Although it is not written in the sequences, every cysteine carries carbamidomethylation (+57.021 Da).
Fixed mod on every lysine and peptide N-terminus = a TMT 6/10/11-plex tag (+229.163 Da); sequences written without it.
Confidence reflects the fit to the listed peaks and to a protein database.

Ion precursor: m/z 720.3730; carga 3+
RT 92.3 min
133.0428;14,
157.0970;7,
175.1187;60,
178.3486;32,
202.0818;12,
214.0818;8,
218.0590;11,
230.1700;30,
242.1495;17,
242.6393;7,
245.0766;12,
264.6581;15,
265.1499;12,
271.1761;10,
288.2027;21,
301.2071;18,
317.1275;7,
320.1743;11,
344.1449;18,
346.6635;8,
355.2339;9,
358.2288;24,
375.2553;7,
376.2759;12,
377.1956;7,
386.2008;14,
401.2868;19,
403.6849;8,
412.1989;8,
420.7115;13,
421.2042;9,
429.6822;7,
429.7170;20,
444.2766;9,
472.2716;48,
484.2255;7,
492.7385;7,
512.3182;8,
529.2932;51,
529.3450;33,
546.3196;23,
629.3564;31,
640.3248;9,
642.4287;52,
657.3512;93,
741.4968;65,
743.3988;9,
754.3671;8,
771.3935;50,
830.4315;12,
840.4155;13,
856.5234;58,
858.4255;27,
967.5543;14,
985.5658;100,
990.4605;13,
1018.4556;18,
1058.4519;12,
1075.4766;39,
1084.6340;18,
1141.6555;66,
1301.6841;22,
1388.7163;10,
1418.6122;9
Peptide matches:
- AGNGQNSCGVEDVLQLLR (99%)
Molecular formula: C86[13C]4H152N27[15N]O31S | Mass error: -1.5 ppm | Bond coverage: 17 of 17 | From protein: E3 ubiquitin-protein ligase HECTD1 (HECTD1, Q9ULT8) | Position in protein: 1988-2005
Peaks accounted for: {"y1": 175.1187, "y2": 288.2027, "y3": 401.2868, "y4": 529.3450, "y5": 642.4287, "y6": 741.4968, "y7": 856.5234, "y8": 985.5658, "y9": 1084.6340, "y10": 1141.6555, "y11": 1301.6841, "y12": 1388.7163, "b1": 301.2071, "b2": 358.2288, "b3": 472.2716, "b4": 529.2932, "b5": 657.3512, "b6": 771.3935, "b7": 858.4255, "b8": 1018.4556, "b9": 1075.4766, "b12": 1418.6122, "y2-NH3": 271.1761, "y4-NH3": 512.3182, "y8-H2O": 967.5543, "b5-NH3": 640.3248, "b6-NH3": 754.3671, "b7-H2O": 840.4155, "b9-NH3": 1058.4519, "a3": 444.2766, "a5": 629.3564, "a6": 743.3988, "a7": 830.4315, "a8": 990.4605, "internal GV": 157.0970, "internal NS": 202.0818, "internal CG": 218.0590, "internal LQ": 242.1495, "internal ED": 245.0766, "internal CGV": 317.1275, "internal VED": 344.1449, "internal LQL": 355.2339, "immonium C(cam)": 133.0428, "whole tag": 230.1700}

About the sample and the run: The study covers Homo sapiens and Mus musculus. Protein digestion was performed with trypsin. MS2 spectra: HCD, acquired on LTQ Orbitrap.